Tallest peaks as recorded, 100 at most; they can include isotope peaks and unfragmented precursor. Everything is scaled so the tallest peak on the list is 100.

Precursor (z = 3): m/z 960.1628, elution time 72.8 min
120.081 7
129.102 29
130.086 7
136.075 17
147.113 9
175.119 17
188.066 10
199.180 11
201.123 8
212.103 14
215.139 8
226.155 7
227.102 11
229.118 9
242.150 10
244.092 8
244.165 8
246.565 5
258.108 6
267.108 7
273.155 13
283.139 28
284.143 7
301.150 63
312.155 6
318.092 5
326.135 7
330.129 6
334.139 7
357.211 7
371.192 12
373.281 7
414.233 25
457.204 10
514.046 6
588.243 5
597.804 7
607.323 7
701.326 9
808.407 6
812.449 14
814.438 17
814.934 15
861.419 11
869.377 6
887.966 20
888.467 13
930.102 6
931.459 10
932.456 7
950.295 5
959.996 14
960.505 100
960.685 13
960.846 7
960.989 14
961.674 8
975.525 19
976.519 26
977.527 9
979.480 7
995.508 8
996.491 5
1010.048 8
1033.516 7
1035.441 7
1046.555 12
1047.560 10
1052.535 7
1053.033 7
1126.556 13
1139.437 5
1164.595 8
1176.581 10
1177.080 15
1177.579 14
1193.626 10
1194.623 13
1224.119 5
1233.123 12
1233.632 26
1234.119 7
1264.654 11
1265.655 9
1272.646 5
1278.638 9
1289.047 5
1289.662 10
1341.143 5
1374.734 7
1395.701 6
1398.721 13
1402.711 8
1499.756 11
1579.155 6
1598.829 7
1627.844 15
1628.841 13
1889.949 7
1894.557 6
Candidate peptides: {"[Carbamyl]-GSLIITFDVDFPKEQLTEEAREGIK": "99%"}
PTMs: carbamylation on the N-terminus; Cleavages seen: 10 of 24; Protein: DnaJ homolog subfamily B member 11 (DNAJB11, Q9UBS4); Precursor neutral mass: 2877.467 Da
Peak identities: 301.150 -> b3 | 129.102 -> y1-H2O | 283.139 -> b3-H2O | 1233.632 -> y21²⁺ iso1 | 414.233 -> b4 | 887.966 -> y15²⁺ | 814.438 -> y14²⁺ | 1627.844 -> y14 | 814.934 -> y14²⁺ iso1 | 1177.080 -> y20²⁺ iso1 | 1177.579 -> y20²⁺ iso2 | 888.467 -> y15²⁺ iso1 | 1628.841 -> y14 iso1 | 273.155 -> a3 | 371.192 -> int(EQL) | 1233.123 -> y21²⁺ | 188.066 -> b2 | 1289.662 -> y22²⁺ | 1176.581 -> y20²⁺ | 147.113 -> y1 | 1402.711 -> y12 | 130.086 -> y1-NH3 | 1053.033 -> y18²⁺ iso1 | 120.081 -> immonium F | 284.143 -> b3-H2O iso1 | 1889.949 -> y16 | 1052.535 -> y18²⁺ | 330.129 -> int(DVD) | 1272.646 -> b22-H2O²⁺ | 1224.119 -> y21-H2O²⁺

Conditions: Biological source: Homo sapiens. Conditions of this sample: clinical group: histologically normal; time: fetal; material: testis; extract: basic reversed-phase peptide fractionation; method: basic reversed-phase fractionation, LTQ Orbitrap Elite; fraction: 27. Peptides were produced with trypsin as the protease. Fragmentation was carried out by HCD.